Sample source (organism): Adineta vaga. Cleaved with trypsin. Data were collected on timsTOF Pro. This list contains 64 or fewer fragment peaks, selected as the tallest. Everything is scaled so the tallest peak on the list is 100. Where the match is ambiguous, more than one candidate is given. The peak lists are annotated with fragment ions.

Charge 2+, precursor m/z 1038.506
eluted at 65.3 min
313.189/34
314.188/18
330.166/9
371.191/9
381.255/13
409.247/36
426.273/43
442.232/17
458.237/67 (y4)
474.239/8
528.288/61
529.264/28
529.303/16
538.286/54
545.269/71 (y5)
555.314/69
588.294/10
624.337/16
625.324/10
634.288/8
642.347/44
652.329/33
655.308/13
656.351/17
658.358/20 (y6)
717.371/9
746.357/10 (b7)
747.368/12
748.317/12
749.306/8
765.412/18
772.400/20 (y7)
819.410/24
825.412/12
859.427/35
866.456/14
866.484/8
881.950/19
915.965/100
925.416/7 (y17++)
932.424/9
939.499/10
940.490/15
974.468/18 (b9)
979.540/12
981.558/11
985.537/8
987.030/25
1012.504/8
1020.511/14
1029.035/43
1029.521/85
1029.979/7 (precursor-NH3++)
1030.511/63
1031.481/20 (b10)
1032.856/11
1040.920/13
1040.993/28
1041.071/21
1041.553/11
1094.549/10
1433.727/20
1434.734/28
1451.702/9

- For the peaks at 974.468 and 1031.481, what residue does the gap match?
  A difference of 57.013 is observed; it matches glycine (G), residue mass 57.021.

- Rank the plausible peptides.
  IIESSTDIDGWSNISPADR 0.99